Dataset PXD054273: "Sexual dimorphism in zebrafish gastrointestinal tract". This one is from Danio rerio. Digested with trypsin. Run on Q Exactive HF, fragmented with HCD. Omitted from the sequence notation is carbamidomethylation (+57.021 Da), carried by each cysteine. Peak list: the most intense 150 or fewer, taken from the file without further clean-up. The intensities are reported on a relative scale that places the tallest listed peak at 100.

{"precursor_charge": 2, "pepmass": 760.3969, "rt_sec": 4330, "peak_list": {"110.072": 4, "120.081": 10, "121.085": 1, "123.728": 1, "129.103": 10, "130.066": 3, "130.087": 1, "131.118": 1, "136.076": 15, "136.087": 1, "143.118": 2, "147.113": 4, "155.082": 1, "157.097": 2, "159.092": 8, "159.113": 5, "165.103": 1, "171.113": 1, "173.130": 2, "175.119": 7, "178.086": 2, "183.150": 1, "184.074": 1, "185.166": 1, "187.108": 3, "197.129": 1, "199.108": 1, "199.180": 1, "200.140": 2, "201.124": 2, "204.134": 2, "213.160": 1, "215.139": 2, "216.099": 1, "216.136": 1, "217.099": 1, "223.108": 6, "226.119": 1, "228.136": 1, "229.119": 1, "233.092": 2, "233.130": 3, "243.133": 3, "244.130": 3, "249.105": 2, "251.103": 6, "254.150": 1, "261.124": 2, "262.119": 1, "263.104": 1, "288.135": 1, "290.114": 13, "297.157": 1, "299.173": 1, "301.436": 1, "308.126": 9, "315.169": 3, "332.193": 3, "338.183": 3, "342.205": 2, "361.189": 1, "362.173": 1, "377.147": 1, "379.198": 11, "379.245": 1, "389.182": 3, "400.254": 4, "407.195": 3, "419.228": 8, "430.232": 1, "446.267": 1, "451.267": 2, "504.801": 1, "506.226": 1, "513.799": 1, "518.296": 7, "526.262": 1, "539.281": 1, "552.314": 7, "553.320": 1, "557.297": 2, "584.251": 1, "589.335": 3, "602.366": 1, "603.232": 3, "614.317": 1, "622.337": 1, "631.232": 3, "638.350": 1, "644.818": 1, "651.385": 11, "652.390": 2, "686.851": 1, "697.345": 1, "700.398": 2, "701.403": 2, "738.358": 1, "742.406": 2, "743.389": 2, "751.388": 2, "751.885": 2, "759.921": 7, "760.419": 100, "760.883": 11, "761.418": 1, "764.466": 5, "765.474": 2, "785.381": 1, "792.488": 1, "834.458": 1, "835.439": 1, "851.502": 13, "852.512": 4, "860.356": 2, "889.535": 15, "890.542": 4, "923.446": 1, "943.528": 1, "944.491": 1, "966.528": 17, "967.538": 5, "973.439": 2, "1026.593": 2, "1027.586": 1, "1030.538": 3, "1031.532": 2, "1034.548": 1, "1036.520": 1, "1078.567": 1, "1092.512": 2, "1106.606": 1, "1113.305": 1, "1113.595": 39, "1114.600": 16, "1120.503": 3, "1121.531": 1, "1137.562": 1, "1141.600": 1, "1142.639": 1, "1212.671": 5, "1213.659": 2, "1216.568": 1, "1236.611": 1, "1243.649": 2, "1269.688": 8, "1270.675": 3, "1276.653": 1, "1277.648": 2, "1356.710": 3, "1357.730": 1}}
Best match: YSGVFDSIVTIYR
How sure: very strong, 99%
Lower-ranked matches: n/a
Elemental formula: C71H106N16O21 | Theoretical neutral mass: 1518.7718 Da | Share of listed intensity explained: 45% | Cleavages seen: 12 of 12 | Source protein: Mitochondrial carrier homolog 2 (mtch2, Q9PUL9) | Protein's organism: Danio rerio | Precursor neutral mass: 1518.779 Da
Peak assignments:
immonium F	120.081
immonium F 13C	121.085
int(GV-CO)	129.103
immonium Y	136.076
int(GV)	157.097
int(SI-CO)	173.130
y1	175.119
int(IV-CO)	185.166
int(TI-H2O)	197.129
int(SI)	201.124
int(IV)	213.160
int(TI)	215.139
a2	223.108
int(SGV-H2O)	226.119
b2-H2O	233.092
int(SGV)	244.130
b2	251.103
int(FD)	263.104
b3-H2O	290.114
b3	308.126
y2	338.183
int(VFD)	362.173
a4	379.198
b4-H2O	389.182
b4	407.195
y3	451.267
y4	552.314
y4 13C	553.320
y9^2	557.297
y5	651.385
y5 13C	652.390
precursor-H2O^2	751.388
precursor-H2O^2 13C	751.885
y6	764.466
y6 13C	765.474
y7	851.502
y7 13C	852.512
y8	966.528
y8 13C	967.538
y9	1113.595
y9 13C	1114.600
y10	1212.671
y11	1269.688
y12	1356.710